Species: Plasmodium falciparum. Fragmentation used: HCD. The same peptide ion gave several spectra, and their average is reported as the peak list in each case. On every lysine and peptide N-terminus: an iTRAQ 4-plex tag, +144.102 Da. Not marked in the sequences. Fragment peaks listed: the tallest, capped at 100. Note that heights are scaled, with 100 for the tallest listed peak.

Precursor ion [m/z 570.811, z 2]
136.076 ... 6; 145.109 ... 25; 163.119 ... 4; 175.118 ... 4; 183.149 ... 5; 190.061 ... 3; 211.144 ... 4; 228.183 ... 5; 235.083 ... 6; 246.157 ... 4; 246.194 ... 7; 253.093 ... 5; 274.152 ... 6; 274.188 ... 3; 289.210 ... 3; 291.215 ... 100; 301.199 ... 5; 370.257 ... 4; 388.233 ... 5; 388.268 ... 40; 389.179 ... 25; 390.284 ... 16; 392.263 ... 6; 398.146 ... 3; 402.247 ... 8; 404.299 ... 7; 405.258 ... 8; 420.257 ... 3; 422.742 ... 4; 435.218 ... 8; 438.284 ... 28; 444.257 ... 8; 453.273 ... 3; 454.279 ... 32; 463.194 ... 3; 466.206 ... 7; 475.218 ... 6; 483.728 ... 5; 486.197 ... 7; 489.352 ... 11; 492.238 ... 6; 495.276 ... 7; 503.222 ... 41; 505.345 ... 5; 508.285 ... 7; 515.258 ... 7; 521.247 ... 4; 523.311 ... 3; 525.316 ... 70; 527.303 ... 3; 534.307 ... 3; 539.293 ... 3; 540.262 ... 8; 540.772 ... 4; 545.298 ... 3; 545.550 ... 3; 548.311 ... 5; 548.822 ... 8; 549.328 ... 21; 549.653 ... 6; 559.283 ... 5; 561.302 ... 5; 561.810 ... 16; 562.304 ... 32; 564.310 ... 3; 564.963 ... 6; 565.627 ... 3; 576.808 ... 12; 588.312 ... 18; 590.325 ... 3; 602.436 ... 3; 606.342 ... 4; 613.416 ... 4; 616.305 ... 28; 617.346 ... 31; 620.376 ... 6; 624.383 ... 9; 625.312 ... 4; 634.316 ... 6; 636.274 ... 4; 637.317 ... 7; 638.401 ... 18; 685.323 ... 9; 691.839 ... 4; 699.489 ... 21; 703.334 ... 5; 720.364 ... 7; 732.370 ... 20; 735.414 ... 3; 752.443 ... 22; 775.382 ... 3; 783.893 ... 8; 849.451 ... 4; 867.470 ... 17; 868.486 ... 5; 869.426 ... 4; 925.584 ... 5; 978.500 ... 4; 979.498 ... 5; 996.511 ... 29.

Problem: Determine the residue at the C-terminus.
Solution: K (lysine).

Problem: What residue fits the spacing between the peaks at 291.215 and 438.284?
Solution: Delta = 147.069; match: phenylalanine (F) (residue mass 147.068).

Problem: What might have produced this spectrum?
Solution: EDNISFK
Chance of being right: 99%
Not ruled out: none

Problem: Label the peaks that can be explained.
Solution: 291.215 y1; 438.284 y2; 525.316 y3; 638.401 y4; 752.443 y5; 867.470 y6; 274.152 b1; 389.179 b2; 503.222 b3; 616.305 b4; 703.334 b5; 274.188 y1-NH3; 508.285 y3-NH3; 735.414 y5-NH3; 849.451 y6-H2O; 486.197 b3-NH3; 685.323 b5-H2O; 246.157 a1; 588.312 a4; 561.810 parent-H2O++; 145.109 whole tag; 868.486 y6 M+1

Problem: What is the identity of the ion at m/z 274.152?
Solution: m/z: 274.152 | Ion: b1 | Description: the first residue (E), charge 1+